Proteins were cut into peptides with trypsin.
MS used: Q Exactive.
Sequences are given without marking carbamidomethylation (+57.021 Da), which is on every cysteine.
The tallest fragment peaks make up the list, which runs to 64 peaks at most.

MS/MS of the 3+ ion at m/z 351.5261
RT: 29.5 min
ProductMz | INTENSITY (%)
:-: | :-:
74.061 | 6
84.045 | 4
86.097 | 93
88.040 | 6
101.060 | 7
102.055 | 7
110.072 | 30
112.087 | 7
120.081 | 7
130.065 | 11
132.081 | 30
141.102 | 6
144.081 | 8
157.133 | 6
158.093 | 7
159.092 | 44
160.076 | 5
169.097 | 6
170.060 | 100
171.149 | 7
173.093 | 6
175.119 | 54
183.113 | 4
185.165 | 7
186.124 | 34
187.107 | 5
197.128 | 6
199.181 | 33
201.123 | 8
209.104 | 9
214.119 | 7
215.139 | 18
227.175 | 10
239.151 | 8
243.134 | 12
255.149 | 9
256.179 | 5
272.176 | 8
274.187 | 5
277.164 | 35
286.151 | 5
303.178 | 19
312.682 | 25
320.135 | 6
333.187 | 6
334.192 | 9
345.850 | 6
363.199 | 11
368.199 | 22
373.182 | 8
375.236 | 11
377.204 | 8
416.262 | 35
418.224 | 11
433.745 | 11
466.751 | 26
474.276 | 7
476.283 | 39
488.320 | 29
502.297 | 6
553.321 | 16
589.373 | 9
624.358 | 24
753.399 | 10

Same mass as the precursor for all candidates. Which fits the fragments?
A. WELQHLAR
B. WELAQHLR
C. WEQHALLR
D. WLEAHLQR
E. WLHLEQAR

D; WLEAHLQR.

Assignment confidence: very strong, 99%
Peak assignments: immonium E-H2O 84.045; immonium L/I 86.097; immonium E 102.055; immonium H 110.072; immonium R-NH3 112.087; y1-NH3 158.093; immonium W 159.092; y1 175.119; internal AH 209.104; internal LE-CO 215.139; internal LE 243.134; a2 272.176; y4++ 277.164; y2-NH3 286.151; y2 303.178; y5++ 312.682; prec-NH3+++ 345.850; y6-H2O++ 368.199; y6++ 377.204; y3 416.262; y7++ 433.745; y4 553.321; y5 624.358; y6 753.399